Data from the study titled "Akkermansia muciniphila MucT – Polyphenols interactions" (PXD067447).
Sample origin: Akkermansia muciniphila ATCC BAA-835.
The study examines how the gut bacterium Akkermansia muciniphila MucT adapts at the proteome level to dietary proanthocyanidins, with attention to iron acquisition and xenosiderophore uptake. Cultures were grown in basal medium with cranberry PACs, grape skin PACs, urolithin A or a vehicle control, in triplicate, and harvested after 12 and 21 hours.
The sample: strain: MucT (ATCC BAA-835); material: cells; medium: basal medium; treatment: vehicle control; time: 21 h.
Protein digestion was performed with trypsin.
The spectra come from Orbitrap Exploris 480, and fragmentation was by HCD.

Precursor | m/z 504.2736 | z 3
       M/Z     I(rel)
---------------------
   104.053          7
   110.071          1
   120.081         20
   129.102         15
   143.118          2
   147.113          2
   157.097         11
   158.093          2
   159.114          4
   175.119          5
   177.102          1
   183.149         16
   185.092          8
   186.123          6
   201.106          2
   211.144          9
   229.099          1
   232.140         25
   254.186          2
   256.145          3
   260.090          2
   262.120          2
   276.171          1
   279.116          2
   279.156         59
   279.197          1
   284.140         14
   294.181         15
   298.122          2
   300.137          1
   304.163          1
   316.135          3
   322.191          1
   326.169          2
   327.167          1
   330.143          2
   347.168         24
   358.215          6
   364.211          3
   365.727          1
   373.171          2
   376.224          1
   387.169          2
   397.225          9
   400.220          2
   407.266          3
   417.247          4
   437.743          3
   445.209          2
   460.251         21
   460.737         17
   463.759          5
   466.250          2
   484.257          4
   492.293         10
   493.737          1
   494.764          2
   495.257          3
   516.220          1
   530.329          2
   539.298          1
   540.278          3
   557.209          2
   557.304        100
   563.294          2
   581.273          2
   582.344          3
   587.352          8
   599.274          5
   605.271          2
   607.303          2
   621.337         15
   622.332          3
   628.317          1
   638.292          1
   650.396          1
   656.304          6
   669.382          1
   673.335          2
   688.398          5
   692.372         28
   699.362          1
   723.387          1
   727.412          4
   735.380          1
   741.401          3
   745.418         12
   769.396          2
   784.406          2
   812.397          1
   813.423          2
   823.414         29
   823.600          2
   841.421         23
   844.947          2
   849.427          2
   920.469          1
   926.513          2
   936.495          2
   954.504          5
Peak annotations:
175.119: y1
232.140: y2
347.168: y3
460.251: y4
557.304: y5
279.156: y5 2+
727.412: y7
364.211: y7 2+
186.123: b2
582.344: b5
669.382: b6
784.406: b7
841.421: b8
954.504: b9
158.093: y1-NH3
330.143: y3-NH3
539.298: y5-H2O
540.278: y5-NH3
823.414: b8-H2O
936.495: b9-H2O
813.423: a8
926.513: a9
183.149: internal-IP-CO
211.144: internal-IP
256.145: internal-PW-CO
260.090: internal-SDG
284.140: internal-PW
326.169: internal-PID
373.171: internal-ISDG
397.225: internal-PWI
484.257: internal-PWIS
656.304: internal-PWISDG
Suggested sequence: GKPWISDGIPIDGR
Assignment confidence: 99%
Other possibilities: none
Molecular formula: C68H107N19O20
Precursor error: +3.3 ppm
Bonds covered: 10 of 13
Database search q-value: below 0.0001
Source protein: Prepilin-type N-terminal cleavage/methylation domain-containing protein (Amuc_0563, B2UPC3)
Observed mass: 1509.799 Da
Order taken from the database: G1-K2, P3-I5